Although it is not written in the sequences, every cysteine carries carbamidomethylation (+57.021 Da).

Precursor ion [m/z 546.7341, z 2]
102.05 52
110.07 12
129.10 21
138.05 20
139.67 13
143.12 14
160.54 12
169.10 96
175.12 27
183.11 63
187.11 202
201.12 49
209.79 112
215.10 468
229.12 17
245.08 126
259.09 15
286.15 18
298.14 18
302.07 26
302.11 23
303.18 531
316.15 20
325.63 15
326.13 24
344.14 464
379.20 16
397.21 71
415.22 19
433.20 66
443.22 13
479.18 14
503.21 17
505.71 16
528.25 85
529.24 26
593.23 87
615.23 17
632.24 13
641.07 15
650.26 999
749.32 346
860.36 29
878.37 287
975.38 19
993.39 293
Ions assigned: 433.20 [y(3)]; 593.23 [y(4)]; 650.26 [y(5)]; 325.63 [y(5)²⁺]; 749.32 [y(6)]; 878.37 [y(7)]; 993.39 [y(8)]; 215.10 [b(2)]; 344.14 [b(3)]; 443.22 [b(4)]; 259.09 [y(2)-H2O]; 632.24 [y(5)-H2O]; 860.36 [y(7)-H2O]; 975.38 [y(8)-H2O]; 326.13 [b(3)-H2O]; 187.11 [a(2)]; 316.15 [a(3)]; 415.22 [a(4)]; 201.12 [internal EV-CO]; 229.12 [internal EV]; 245.08 [internal DE]; 286.15 [internal RE]; 102.05 [imm(E)]
Best hit: VDEVGCREE (prob. 99%)
Modifications: only the fixed ones
Theoretical neutral mass: 1091.4553 Da
Precursor error: -1.5 ppm
Bond coverage: 6 of 8

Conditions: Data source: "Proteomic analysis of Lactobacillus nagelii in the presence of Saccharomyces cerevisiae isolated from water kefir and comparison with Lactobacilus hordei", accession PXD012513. The sample: organism: Liquorilactobacillus hordei; strain: TMW 1.1822; material: whole culture cells; treatment: none (single culture); time: 10 hour; medium: water kefir medium. Enzyme used for proteolysis: trypsin. MS instrument: Q Exactive HF | fragmentation: HCD.